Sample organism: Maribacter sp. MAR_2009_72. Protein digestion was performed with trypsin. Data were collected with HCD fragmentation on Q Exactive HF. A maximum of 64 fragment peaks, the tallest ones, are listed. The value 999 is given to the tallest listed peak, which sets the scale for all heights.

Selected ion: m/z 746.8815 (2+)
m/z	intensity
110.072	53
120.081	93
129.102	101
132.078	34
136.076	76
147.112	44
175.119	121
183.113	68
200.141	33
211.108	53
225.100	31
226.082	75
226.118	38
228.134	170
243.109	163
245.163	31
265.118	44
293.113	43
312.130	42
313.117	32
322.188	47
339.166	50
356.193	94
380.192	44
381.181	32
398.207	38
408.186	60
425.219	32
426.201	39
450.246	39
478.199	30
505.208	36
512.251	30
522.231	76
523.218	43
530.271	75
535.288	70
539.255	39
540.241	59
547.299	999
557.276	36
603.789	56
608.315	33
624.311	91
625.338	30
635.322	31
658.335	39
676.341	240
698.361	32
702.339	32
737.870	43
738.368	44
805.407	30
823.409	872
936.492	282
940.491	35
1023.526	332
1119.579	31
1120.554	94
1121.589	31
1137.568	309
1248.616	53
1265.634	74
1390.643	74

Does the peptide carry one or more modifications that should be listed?
No.

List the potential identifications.
LNQNSIFEPGAFR (very high, 99%)

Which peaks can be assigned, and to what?
547.30 → y5
823.41 → y7
1023.53 → y9
1137.57 → y10
936.49 → y8
676.34 → y6
228.13 → b2
243.11 → internal NQ
175.12 → y1
356.19 → b3
120.08 → imm. F
624.31 → y11-H2O++
530.27 → y5-NH3
1265.63 → y11
540.24 → b5-NH3
211.11 → b2-NH3
339.17 → b3-NH3
322.19 → y2
738.37 → prec-NH3++
737.87 → prec-H2O++
658.34 → y6-H2O
539.26 → b5-H2O
450.25 → y4
226.12 → internal PGA
200.14 → a2
805.41 → y7-H2O

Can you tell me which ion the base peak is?
m/z 547.299 represents y5, namely the last 5 residues (PGAFR), charge 1+.

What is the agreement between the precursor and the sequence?
The computed m/z is 746.8808; the error is therefore +1.0 ppm.